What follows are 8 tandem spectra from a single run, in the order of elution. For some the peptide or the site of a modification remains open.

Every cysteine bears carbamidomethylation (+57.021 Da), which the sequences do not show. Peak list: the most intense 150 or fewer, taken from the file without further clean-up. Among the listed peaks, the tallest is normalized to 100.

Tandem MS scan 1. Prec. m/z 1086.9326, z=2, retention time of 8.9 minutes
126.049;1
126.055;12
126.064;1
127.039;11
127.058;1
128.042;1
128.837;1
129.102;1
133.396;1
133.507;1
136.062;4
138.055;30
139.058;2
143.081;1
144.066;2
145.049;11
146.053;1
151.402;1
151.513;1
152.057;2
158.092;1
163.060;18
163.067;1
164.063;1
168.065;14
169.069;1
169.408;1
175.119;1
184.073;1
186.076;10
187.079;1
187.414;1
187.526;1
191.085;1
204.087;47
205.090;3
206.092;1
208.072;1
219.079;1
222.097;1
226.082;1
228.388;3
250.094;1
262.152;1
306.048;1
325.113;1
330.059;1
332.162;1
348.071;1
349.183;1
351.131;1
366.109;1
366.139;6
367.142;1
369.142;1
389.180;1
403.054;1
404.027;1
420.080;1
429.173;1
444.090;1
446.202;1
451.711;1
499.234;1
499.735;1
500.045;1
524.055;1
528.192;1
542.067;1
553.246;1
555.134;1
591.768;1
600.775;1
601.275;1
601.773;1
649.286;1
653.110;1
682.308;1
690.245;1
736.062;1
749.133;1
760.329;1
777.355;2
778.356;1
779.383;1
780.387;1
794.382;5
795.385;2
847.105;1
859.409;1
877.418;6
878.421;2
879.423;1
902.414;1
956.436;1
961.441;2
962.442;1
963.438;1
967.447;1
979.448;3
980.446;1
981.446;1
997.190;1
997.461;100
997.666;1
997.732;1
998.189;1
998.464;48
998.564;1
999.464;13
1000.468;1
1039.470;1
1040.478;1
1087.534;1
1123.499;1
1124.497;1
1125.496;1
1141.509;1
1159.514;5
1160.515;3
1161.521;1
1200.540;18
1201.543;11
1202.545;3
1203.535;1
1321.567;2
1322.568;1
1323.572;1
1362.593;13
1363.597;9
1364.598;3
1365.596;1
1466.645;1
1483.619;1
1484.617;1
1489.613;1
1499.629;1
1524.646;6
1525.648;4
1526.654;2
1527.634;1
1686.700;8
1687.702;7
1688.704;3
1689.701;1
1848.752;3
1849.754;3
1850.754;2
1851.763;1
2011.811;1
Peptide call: unknown

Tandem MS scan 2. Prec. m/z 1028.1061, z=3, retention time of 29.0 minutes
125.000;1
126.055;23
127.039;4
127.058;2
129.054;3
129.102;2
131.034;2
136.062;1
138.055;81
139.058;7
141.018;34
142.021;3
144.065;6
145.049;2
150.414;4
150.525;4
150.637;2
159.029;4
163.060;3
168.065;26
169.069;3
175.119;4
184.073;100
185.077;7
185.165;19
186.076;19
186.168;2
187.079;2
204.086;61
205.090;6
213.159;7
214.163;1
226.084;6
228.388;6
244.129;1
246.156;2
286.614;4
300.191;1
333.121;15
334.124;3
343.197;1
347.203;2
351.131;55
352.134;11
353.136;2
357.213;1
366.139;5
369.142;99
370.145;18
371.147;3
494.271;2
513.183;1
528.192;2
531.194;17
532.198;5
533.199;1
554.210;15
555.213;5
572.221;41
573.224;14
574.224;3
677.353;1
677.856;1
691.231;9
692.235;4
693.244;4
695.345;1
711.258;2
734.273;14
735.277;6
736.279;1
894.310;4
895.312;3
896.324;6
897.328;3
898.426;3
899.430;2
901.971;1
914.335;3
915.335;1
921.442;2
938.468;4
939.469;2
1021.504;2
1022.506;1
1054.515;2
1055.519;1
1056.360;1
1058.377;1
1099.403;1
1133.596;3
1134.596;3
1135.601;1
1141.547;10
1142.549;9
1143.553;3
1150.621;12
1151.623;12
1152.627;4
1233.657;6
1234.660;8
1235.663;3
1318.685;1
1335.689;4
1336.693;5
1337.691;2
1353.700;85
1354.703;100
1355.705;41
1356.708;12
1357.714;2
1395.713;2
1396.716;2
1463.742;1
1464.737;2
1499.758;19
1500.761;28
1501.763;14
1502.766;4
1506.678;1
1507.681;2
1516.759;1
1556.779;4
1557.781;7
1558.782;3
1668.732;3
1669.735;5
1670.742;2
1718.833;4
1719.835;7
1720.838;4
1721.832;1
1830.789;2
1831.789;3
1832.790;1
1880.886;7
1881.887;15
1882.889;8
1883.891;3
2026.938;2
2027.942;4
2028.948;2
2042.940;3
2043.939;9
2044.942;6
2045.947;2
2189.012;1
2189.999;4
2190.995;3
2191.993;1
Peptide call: VISGVSN[Glycan:HexNAc4Hex6Fuc1]FTAR via the M+1 peak [0.90]
PTMs: an N-glycan of composition HexNAc4Hex6Fuc1 on N7
Calculated monoisotopic mass: 3080.3066 Da
Cleavages seen: 8 of 10
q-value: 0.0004
Labelled peaks: 138.055 is oxonium HexNAc fragment; 139.058 is oxonium HexNAc fragment iso1; 144.065 is oxonium HexNAc fragment; 168.065 is oxonium HexNAc-2H2O; 169.069 is oxonium HexNAc-2H2O iso1; 175.119 is y_1; 185.165 is a_2; 186.076 is oxonium HexNAc-H2O; 186.168 is a_2 iso1; 187.079 is oxonium HexNAc-H2O iso1; 204.086 is oxonium HexNAc; 205.090 is oxonium HexNAc iso1; 213.159 is b_2; 214.163 is b_2 iso1; 244.129 is int. SGV; 246.156 is y_2; 300.191 is b_3; 347.203 is y_3; 357.213 is b_4; 366.139 is oxonium HexHexNAc; 494.271 is y_4; 528.192 is oxonium Hex2HexNAc; 677.353 is Y1(2+); 677.856 is Y1(2+) iso1; 695.345 is y_6; 921.442 is y_9-NH3; 938.468 is y_9; 939.469 is y_9 iso1; 1150.621 is Y0; 1151.623 is Y0 iso1; 1152.627 is Y0 iso2; 1353.700 is Y1; 1354.703 is Y1 iso1; 1355.705 is Y1 iso2; 1356.708 is Y1 iso3; 1499.758 is Y1+Fuc; 1500.761 is Y1+Fuc iso1; 1501.763 is Y1+Fuc iso2; 1502.766 is Y1+Fuc iso3; 1556.779 is Y2; 1557.781 is Y2 iso1; 1558.782 is Y2 iso2; 1718.833 is Y3; 1719.835 is Y3 iso1; 1720.838 is Y3 iso2; 1721.832 is Y3 iso3; 1880.886 is Y4; 1881.887 is Y4 iso1; 1882.889 is Y4 iso2; 1883.891 is Y4 iso3; 2042.940 is Y5; 2043.939 is Y5 iso1; 2044.942 is Y5 iso2; 2045.947 is Y5 iso3

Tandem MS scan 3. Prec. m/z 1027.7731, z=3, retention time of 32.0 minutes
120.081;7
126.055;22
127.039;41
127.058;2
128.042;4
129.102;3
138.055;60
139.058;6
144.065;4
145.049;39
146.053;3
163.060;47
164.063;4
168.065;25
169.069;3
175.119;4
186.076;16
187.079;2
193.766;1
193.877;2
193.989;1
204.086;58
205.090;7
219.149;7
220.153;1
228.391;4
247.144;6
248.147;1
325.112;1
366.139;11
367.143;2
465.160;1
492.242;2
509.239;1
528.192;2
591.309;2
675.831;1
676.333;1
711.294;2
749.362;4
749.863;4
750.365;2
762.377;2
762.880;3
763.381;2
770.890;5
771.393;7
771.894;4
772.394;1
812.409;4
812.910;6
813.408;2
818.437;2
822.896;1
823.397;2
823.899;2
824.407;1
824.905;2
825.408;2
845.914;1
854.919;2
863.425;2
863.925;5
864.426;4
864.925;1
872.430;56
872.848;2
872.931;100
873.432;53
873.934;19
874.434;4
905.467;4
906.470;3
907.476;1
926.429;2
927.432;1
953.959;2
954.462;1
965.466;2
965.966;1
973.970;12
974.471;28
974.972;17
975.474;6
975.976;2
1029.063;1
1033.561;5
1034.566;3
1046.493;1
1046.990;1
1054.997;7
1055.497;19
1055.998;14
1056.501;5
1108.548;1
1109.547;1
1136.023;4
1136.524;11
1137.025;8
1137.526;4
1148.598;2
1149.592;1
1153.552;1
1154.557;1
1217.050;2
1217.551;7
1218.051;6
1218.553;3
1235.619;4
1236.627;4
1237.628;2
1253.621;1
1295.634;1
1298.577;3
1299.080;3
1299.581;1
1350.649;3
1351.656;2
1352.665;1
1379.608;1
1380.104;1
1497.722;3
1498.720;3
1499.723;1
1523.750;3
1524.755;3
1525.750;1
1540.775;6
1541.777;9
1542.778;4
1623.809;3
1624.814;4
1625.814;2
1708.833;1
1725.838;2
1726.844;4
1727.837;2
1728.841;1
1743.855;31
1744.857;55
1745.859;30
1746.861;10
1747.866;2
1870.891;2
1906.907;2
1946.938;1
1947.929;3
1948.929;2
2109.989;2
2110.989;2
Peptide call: VFFDSDKSNIVN[Glycan:HexNAc2Hex7]R [0.90]
PTMs: an N-glycan of composition HexNAc2Hex7 on N12
Calculated monoisotopic mass: 3080.2967 Da
Cleavages seen: 6 of 12
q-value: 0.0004
Labelled peaks: 120.081 is F immonium; 138.055 is oxonium HexNAc fragment; 139.058 is oxonium HexNAc fragment iso1; 144.065 is oxonium HexNAc fragment; 168.065 is oxonium HexNAc-2H2O; 169.069 is oxonium HexNAc-2H2O iso1; 175.119 is y_1; 186.076 is oxonium HexNAc-H2O; 187.079 is oxonium HexNAc-H2O iso1; 204.086 is oxonium HexNAc; 205.090 is oxonium HexNAc iso1; 219.149 is a_2; 220.153 is a_2 iso1; 247.144 is b_2; 248.147 is b_2 iso1; 366.139 is oxonium HexHexNAc; 367.143 is oxonium HexHexNAc iso1; 465.160 is int. FDSD; 509.239 is b_4; 528.192 is oxonium Hex2HexNAc; 711.294 is b_6; 770.890 is Y0(2+); 771.393 is Y0(2+) iso1; 771.894 is Y0(2+) iso2; 772.394 is Y0(2+) iso3; 872.430 is Y1(2+); 872.931 is Y1(2+) iso1; 873.432 is Y1(2+) iso2; 873.934 is Y1(2+) iso3; 926.429 is b_8; 927.432 is b_8 iso1; 973.970 is Y2(2+); 1054.997 is Y3(2+); 1136.023 is Y4(2+); 1136.524 is b_10-NH3; 1137.526 is b_10-NH3 iso1; 1153.552 is b_10; 1154.557 is b_10 iso1; 1217.050 is Y5(2+); 1540.775 is Y0; 1541.777 is Y0 iso1; 1542.778 is Y0 iso2; 1743.855 is Y1; 1744.857 is Y1 iso1; 1745.859 is Y1 iso2; 1746.861 is Y1 iso3; 1946.938 is Y2; 1947.929 is Y2 iso1; 1948.929 is Y2 iso2

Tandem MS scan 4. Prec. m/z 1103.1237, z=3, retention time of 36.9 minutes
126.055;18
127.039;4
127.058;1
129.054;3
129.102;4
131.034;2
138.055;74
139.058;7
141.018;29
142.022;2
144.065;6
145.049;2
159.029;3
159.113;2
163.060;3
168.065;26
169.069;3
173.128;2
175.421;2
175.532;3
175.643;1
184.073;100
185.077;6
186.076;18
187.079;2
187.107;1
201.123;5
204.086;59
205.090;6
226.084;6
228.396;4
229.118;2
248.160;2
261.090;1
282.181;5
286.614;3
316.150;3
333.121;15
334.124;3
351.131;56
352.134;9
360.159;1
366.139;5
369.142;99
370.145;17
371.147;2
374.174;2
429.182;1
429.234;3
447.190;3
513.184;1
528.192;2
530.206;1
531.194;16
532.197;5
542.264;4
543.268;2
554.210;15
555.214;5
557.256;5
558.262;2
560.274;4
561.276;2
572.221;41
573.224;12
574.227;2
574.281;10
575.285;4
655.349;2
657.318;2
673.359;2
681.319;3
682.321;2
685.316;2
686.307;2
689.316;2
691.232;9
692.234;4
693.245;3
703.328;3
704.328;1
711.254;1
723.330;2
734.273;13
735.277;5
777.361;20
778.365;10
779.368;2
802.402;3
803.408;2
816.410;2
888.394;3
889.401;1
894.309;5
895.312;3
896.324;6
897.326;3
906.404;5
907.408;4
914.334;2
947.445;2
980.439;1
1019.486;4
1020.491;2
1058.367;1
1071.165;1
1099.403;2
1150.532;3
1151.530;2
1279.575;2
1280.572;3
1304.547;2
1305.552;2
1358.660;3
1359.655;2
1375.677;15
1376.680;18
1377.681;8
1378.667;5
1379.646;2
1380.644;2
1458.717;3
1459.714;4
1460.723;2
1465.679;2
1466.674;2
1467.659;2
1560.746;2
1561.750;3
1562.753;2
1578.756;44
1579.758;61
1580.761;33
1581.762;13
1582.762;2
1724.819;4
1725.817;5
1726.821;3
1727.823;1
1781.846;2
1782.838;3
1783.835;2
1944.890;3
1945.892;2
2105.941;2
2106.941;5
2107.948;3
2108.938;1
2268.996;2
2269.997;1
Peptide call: ISVEMIEPN[Glycan:HexNAc4Hex6Fuc1]DTK via the M+1 peak [0.90]
PTMs: an N-glycan of composition HexNAc4Hex6Fuc1 on N9
Calculated monoisotopic mass: 3305.3624 Da
Cleavages seen: 6 of 11
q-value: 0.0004
Labelled peaks: 129.102 is y_1-H2O; 138.055 is oxonium HexNAc fragment; 139.058 is oxonium HexNAc fragment iso1; 144.065 is oxonium HexNAc fragment; 168.065 is oxonium HexNAc-2H2O; 169.069 is oxonium HexNAc-2H2O iso1; 173.128 is a_2; 186.076 is oxonium HexNAc-H2O; 187.079 is oxonium HexNAc-H2O iso1; 201.123 is b_2; 204.086 is oxonium HexNAc; 205.090 is oxonium HexNAc iso1; 248.160 is y_2; 282.181 is b_3-H2O; 316.150 is int. SVE; 360.159 is int. VEM; 366.139 is oxonium HexHexNAc; 374.174 is int. EMI; 429.234 is b_4; 447.190 is int. SVEM; 528.192 is oxonium Hex2HexNAc; 542.264 is b_5-H2O; 543.268 is b_5-H2O iso1; 557.256 is y_5-NH3; 558.262 is y_5-NH3 iso1; 560.274 is b_5; 561.276 is b_5 iso1; 574.281 is y_5; 575.285 is y_5 iso1; 655.349 is b_6-H2O; 673.359 is b_6; 685.316 is y_6-H2O; 703.328 is y_6; 704.328 is y_6 iso1; 802.402 is b_7; 803.408 is b_7 iso1; 816.410 is y_7; 947.445 is y_8; 1375.677 is Y0; 1376.680 is Y0 iso1; 1377.681 is Y0 iso2; 1578.756 is Y1; 1579.758 is Y1 iso1; 1580.761 is Y1 iso2; 1581.762 is Y1 iso3; 1724.819 is Y1+Fuc; 1725.817 is Y1+Fuc iso1; 1726.821 is Y1+Fuc iso2; 1727.823 is Y1+Fuc iso3; 1781.846 is Y2; 1782.838 is Y2 iso1; 1783.835 is Y2 iso2; 2105.941 is Y4; 2106.941 is Y4 iso1; 2107.948 is Y4 iso2; 2108.938 is Y4 iso3

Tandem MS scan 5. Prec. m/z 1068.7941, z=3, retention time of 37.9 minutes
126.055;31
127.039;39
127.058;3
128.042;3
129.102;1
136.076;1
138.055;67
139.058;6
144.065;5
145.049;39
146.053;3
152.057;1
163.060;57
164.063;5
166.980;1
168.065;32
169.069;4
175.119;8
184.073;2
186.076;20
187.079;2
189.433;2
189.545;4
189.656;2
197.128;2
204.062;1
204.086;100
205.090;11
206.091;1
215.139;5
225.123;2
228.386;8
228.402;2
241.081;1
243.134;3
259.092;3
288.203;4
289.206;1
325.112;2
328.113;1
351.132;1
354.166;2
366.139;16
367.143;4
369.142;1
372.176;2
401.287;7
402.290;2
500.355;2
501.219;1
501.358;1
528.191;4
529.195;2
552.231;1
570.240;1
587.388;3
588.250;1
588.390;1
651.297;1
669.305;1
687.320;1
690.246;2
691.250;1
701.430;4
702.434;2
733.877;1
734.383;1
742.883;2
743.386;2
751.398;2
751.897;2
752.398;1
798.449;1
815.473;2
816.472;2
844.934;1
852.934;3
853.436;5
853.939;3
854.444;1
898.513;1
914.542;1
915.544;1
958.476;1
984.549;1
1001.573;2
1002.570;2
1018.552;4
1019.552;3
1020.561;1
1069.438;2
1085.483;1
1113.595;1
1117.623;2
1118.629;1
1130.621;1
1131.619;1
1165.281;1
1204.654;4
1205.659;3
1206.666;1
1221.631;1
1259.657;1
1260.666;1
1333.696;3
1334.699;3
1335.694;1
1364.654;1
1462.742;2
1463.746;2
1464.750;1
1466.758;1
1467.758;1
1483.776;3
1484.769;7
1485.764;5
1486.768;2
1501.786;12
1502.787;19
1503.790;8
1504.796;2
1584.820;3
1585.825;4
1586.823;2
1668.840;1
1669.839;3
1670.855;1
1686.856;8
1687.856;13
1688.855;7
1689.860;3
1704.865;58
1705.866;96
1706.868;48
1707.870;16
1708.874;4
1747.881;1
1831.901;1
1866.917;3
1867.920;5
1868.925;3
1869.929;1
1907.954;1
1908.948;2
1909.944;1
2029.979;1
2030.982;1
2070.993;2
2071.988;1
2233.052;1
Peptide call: ELEESVN[Glycan:HexNAc2Hex8]NSVLLR [0.90]
PTMs: an N-glycan of composition HexNAc2Hex8 on N7
Calculated monoisotopic mass: 3203.3597 Da
Cleavages seen: 11 of 12
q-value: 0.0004
Labelled peaks: 138.055 is oxonium HexNAc fragment; 139.058 is oxonium HexNAc fragment iso1; 144.065 is oxonium HexNAc fragment; 168.065 is oxonium HexNAc-2H2O; 169.069 is oxonium HexNAc-2H2O iso1; 175.119 is y_1; 186.076 is oxonium HexNAc-H2O; 187.079 is oxonium HexNAc-H2O iso1; 204.086 is oxonium HexNAc; 205.090 is oxonium HexNAc iso1; 206.091 is oxonium HexNAc iso2; 215.139 is a_2; 225.123 is b_2-H2O; 241.081 is int. EE-H2O; 243.134 is b_2; 259.092 is int. EE; 288.203 is y_2; 289.206 is y_2 iso1; 354.166 is b_3-H2O; 366.139 is oxonium HexHexNAc; 367.143 is oxonium HexHexNAc iso1; 372.176 is b_3; 401.287 is y_3; 402.290 is y_3 iso1; 500.355 is y_4; 501.219 is b_4; 501.358 is y_4 iso1; 528.191 is oxonium Hex2HexNAc; 529.195 is oxonium Hex2HexNAc iso1; 570.240 is b_5-H2O; 587.388 is y_5; 588.390 is y_5 iso1; 669.305 is b_6-H2O; 701.430 is y_6; 702.434 is y_6 iso1; 751.398 is Y0(2+); 751.897 is Y0(2+) iso1; 752.398 is Y0(2+) iso2; 798.449 is y_7-NH3; 815.473 is y_7; 816.472 is y_7 iso1; 852.934 is Y1(2+); 853.436 is Y1(2+) iso1; 853.939 is Y1(2+) iso2; 854.444 is Y1(2+) iso3; 914.542 is y_8; 915.544 is y_8 iso1; 1001.573 is y_9; 1002.570 is y_9 iso1; 1130.621 is y_10; 1131.619 is y_10 iso1; 1259.657 is y_11; 1260.666 is y_11 iso1; 1501.786 is Y0; 1502.787 is Y0 iso1; 1503.790 is Y0 iso2; 1504.796 is Y0 iso3; 1704.865 is Y1; 1705.866 is Y1 iso1; 1706.868 is Y1 iso2; 1707.870 is Y1 iso3; 1907.954 is Y2; 1908.948 is Y2 iso1; 1909.944 is Y2 iso2

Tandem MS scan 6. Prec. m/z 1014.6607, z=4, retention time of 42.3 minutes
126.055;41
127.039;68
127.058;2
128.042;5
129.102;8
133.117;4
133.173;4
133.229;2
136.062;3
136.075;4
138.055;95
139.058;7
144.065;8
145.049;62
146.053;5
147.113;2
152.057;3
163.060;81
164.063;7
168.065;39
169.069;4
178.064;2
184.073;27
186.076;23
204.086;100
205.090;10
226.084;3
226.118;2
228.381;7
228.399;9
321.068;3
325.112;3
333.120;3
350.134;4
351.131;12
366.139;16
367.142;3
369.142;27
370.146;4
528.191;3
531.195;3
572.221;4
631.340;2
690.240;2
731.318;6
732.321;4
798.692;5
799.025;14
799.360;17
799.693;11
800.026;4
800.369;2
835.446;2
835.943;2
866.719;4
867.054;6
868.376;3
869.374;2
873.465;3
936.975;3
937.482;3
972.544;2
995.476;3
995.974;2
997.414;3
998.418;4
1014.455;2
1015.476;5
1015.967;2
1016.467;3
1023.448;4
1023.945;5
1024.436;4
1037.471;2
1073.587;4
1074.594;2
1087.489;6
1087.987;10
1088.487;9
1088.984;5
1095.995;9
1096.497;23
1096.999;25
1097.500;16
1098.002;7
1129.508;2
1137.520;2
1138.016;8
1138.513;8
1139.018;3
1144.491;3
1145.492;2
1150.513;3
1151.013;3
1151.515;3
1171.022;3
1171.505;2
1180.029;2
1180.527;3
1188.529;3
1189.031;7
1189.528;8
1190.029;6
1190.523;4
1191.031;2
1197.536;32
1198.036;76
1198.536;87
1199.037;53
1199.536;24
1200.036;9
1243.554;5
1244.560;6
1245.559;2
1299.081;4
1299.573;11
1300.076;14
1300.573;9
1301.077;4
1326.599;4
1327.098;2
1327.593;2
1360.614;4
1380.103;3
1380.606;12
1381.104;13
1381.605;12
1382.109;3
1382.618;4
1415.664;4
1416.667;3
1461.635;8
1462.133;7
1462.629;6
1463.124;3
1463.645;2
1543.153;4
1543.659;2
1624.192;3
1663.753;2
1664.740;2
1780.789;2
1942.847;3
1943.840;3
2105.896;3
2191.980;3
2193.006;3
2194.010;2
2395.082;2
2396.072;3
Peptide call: YADMLHHEFVHTMNGFN[Glycan:HexNAc2Hex9]K [0.90]
PTMs: an N-glycan of composition HexNAc2Hex9 on N17
Calculated monoisotopic mass: 4054.6117 Da
Cleavages seen: 8 of 17
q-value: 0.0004
Labelled peaks: 129.102 is y_1-H2O; 136.075 is Y immonium; 138.055 is oxonium HexNAc fragment; 139.058 is oxonium HexNAc fragment iso1; 144.065 is oxonium HexNAc fragment; 147.113 is y_1; 168.065 is oxonium HexNAc-2H2O; 169.069 is oxonium HexNAc-2H2O iso1; 186.076 is oxonium HexNAc-H2O; 204.086 is oxonium HexNAc; 205.090 is oxonium HexNAc iso1; 350.134 is b_3; 366.139 is oxonium HexHexNAc; 367.142 is oxonium HexHexNAc iso1; 528.191 is oxonium Hex2HexNAc; 731.318 is b_6; 732.321 is b_6 iso1; 798.692 is Y1(3+); 799.025 is Y1(3+) iso1; 799.360 is Y1(3+) iso2; 799.693 is Y1(3+) iso3; 868.376 is b_7; 869.374 is b_7 iso1; 997.414 is b_8; 998.418 is b_8 iso1; 1095.995 is Y0(2+); 1096.497 is Y0(2+) iso1; 1096.999 is Y0(2+) iso2; 1097.500 is Y0(2+) iso3; 1144.491 is b_9; 1145.492 is b_9 iso1; 1197.536 is Y1(2+); 1198.036 is Y1(2+) iso1; 1198.536 is Y1(2+) iso2; 1199.037 is Y1(2+) iso3; 1243.554 is b_10; 1244.560 is b_10 iso1; 1245.559 is b_10 iso2; 1299.081 is Y2(2+); 1299.573 is Y2(2+) iso1; 1300.076 is Y2(2+) iso2; 1300.573 is Y2(2+) iso3; 1380.103 is Y3(2+); 1380.606 is b_11; 1381.605 is b_11 iso1; 1382.618 is b_11 iso2

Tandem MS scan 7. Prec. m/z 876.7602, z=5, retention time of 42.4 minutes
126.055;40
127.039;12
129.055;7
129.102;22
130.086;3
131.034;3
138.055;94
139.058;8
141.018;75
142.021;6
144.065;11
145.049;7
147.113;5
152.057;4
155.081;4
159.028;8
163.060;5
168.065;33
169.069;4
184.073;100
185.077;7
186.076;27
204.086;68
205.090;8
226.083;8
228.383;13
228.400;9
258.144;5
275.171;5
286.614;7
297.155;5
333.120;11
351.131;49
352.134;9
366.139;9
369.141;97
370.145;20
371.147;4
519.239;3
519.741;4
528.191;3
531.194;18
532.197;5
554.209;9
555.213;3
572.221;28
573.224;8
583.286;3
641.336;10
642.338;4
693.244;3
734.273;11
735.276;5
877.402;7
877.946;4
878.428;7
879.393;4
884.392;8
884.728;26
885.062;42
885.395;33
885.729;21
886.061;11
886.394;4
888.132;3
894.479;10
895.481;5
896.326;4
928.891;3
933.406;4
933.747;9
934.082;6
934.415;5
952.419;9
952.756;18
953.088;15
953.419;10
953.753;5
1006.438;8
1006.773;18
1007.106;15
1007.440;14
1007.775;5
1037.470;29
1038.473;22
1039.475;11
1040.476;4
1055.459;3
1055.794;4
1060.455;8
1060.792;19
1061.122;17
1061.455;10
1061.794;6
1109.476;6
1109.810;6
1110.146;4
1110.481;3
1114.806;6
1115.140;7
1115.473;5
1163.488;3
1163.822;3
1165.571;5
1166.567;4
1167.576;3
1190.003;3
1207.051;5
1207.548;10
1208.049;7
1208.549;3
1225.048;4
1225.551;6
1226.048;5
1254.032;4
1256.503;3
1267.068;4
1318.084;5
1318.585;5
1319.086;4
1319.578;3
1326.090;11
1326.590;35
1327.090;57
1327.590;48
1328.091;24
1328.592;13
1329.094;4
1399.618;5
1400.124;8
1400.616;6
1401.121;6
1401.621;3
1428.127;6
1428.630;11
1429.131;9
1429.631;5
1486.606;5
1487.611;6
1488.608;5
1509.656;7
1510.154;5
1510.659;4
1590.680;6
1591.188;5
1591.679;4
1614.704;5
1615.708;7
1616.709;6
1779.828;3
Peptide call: NCFRNMTEMVKPCFSAAEQK plus an N-glycan near 1931 Da; its composition is open, taking the precursor as the M+1 isotope peak [0.90]
Labelled peaks: 129.102 is y_1-H2O; 130.086 is y_1-NH3; 138.055 is oxonium HexNAc fragment; 139.058 is oxonium HexNAc fragment iso1; 144.065 is oxonium HexNAc fragment; 147.113 is y_1; 168.065 is oxonium HexNAc-2H2O; 169.069 is oxonium HexNAc-2H2O iso1; 186.076 is oxonium HexNAc-H2O; 204.086 is oxonium HexNAc; 205.090 is oxonium HexNAc iso1; 258.144 is y_2-NH3; 275.171 is y_2; 366.139 is oxonium HexHexNAc; 519.239 is y_9(2+); 519.741 is y_9(2+) iso1; 528.191 is oxonium Hex2HexNAc; 583.286 is y_10(2+); 884.392 is Y1(3+); 1037.470 is y_9; 1038.473 is y_9 iso1; 1039.475 is y_9 iso2; 1040.476 is y_9 iso3; 1165.571 is y_10; 1166.567 is y_10 iso1; 1167.576 is y_10 iso2; 1326.090 is Y1(2+)

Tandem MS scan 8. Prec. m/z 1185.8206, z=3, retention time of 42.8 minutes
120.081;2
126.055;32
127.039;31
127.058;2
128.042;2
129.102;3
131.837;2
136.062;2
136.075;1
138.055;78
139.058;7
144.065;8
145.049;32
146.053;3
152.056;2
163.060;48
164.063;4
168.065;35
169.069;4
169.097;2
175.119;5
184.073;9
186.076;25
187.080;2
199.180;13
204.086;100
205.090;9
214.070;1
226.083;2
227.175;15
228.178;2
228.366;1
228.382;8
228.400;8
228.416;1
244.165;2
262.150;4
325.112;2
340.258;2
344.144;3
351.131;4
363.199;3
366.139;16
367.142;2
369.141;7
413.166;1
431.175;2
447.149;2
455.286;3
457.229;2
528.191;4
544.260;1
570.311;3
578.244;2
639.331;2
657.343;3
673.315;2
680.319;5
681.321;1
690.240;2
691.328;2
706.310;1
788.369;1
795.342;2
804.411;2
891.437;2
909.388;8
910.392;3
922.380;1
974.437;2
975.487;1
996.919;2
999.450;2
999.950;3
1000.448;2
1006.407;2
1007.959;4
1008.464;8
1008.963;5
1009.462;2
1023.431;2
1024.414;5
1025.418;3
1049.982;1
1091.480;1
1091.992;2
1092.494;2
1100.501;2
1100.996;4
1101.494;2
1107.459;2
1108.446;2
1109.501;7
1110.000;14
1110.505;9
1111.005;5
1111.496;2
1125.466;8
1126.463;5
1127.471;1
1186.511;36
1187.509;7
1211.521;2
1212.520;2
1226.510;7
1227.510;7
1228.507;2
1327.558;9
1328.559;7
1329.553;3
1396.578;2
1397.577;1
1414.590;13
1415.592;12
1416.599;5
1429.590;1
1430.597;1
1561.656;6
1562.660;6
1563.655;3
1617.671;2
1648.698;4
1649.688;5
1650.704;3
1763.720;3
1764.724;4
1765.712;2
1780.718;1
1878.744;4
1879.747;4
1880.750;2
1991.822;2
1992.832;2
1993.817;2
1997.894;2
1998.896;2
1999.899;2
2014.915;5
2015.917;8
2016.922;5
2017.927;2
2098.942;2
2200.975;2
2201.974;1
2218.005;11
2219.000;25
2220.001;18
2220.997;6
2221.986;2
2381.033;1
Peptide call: LLLDDSFSTTTDNDN[Glycan:HexNAc2Hex7]TSR [0.90]
PTMs: an N-glycan of composition HexNAc2Hex7 on N15
Calculated monoisotopic mass: 3554.4412 Da
Cleavages seen: 13 of 17
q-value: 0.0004
Labelled peaks: 120.081 is F immonium; 138.055 is oxonium HexNAc fragment; 139.058 is oxonium HexNAc fragment iso1; 144.065 is oxonium HexNAc fragment; 168.065 is oxonium HexNAc-2H2O; 169.069 is oxonium HexNAc-2H2O iso1; 175.119 is y_1; 186.076 is oxonium HexNAc-H2O; 187.080 is oxonium HexNAc-H2O iso1; 199.180 is a_2; 204.086 is oxonium HexNAc; 205.090 is oxonium HexNAc iso1; 227.175 is b_2; 228.178 is b_2 iso1; 262.150 is y_2; 340.258 is b_3; 344.144 is int. LDD; 363.199 is y_3; 366.139 is oxonium HexHexNAc; 367.142 is oxonium HexHexNAc iso1; 431.175 is int. LDDS; 455.286 is b_4; 457.229 is int. LLDD; 528.191 is oxonium Hex2HexNAc; 570.311 is b_5; 639.331 is b_6-H2O; 657.343 is b_6; 706.310 is y_6; 804.411 is b_7; 891.437 is b_8; 922.380 is y_8; 1006.407 is y_9-NH3; 1007.959 is Y0(2+); 1008.464 is Y0(2+) iso1; 1008.963 is Y0(2+) iso2; 1009.462 is Y0(2+) iso3; 1023.431 is y_9; 1107.459 is y_10-NH3; 1109.501 is Y1(2+); 1110.000 is Y1(2+) iso1; 1110.505 is Y1(2+) iso2; 1111.005 is Y1(2+) iso3; 1211.521 is y_11; 1212.520 is y_11 iso1; 2014.915 is Y0; 2015.917 is Y0 iso1; 2016.922 is Y0 iso2; 2017.927 is Y0 iso3; 2218.005 is Y1; 2219.000 is Y1 iso1; 2220.001 is Y1 iso2; 2220.997 is Y1 iso3

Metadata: Species in the dataset: Spodoptera frugiperda and Trichoplusia ni. Sf9 cells grown 4 days in plain IPL-41 medium, lysed in urea, reduced, alkylated and trypsin-digested; C18-SPE cleanup, then IP-HILIC (TSK-Amide 80) glycopeptide fractionation; data-dependent nanoLC-ESI-MS/MS on an Orbitrap Exploris 480. Recorded for this sample: strain: Sf9; material: whole cell lysate; medium: IPL-41 medium without additives; time: 4 days; extract: tryptic glycopeptides, IP-HILIC enriched; fraction: IP-HILIC fraction 35. Proteolytic enzyme: trypsin. Acquisition instrument: Orbitrap Exploris 480.